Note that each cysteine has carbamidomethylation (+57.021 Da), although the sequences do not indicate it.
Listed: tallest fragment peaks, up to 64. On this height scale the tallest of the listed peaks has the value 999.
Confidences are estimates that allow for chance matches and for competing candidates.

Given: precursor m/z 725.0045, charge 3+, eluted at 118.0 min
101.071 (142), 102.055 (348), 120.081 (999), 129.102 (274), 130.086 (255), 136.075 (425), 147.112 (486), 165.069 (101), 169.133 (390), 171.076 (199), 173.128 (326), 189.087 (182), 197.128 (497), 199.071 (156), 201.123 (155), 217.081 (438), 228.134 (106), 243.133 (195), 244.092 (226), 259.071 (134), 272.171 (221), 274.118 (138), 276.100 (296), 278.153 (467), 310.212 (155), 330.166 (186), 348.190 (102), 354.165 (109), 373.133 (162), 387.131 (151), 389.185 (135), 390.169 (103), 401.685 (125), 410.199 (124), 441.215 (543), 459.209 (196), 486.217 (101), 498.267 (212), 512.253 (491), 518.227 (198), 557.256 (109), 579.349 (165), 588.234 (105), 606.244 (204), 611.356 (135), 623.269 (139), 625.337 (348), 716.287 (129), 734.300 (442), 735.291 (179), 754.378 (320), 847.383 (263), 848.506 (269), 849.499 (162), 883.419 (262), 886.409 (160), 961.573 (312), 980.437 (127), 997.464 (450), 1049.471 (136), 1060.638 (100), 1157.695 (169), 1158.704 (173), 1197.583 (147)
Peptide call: TDLEM(+15.99)QIESLNEELAYMK
Chance of being right: 99%
Error: -2.3 ppm
Explained intensity: 62%
Observed mass: 2171.992 Da
Matched peaks:
imm(Q)	101.071
imm(E)	102.055
y1-18	129.102
y1-17	130.086
imm(Y)	136.075
y1	147.112
internal SL-28	173.128
a2	189.087
b2-18	199.071
internal SL	201.123
b2	217.081
internal LN	228.134
internal LE	243.133
internal NE	244.092
internal M(+15.99)Q	276.100
y2	278.153
b3	330.166
internal LAY	348.190
internal NEE	373.133
internal M(+15.99)QI	389.185
internal LEM(+15.99)	390.169
y3	441.215
b4	459.209
internal LNEE	486.217
y4	512.253
internal LEM(+15.99)Q	518.227
b5-18	588.234
b5	606.244
y5	625.337
b6-18	716.287
b6	734.300
y6	754.378
b7	847.383
y7	883.419
y8-17	980.437
y8	997.464
y10	1197.583

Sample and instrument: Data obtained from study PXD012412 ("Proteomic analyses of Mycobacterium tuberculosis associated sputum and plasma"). Species listed for the study: Mycobacterium tuberculosis and Homo sapiens. Protein digestion was performed with trypsin. Instrument = Q Exactive; fragmentation = HCD.